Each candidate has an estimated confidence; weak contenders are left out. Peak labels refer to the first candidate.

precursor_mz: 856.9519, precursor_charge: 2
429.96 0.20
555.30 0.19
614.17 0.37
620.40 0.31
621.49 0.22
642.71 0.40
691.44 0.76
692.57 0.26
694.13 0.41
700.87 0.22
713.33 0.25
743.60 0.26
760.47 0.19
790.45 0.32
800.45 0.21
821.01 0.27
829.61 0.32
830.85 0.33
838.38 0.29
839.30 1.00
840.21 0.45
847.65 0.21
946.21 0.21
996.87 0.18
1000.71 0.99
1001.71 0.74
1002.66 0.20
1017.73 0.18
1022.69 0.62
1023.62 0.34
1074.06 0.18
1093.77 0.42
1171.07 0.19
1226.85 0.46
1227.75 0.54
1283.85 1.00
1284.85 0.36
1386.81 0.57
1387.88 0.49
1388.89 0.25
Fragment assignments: 614.17 = y12(2+), 620.40 = y6, 642.71 = y13(2+), 691.44 = y7, 692.57 = y7 13C, 694.13 = y14(2+), 713.33 = b8, 743.60 = y15(2+), 790.45 = y8, 1000.71 = y10, 1001.71 = y10 13C, 1022.69 = b11, 1023.62 = b11 13C, 1093.77 = b12, 1226.85 = y12, 1283.85 = y13, 1284.85 = y13 13C, 1386.81 = y14, 1387.88 = y14 13C
Best hit: GGLVCGPEPLVAGSTLSR
Conf.: very likely, 90%
Chemical formula: C73H125N21O24S
Theoretical neutral mass: 1711.8927 Da
Precursor mass error: -2.0 ppm
Explained intensity: 61%
Bond coverage: 8 of 17
Precursor neutral mass: 1711.889 Da

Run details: In terms of species, the sample is from Populus tremula x Populus alba. Sample conditions: strain: INRA 717-1B4; material: leaf; extract: chitin bead affinity pull-down, SDS-PAGE gel slice in-gel tryptic digest. Digestion of the proteins employed trypsin. Spectra were acquired on LTQ Orbitrap Velos. Fragment tolerance: 0.5 m/z.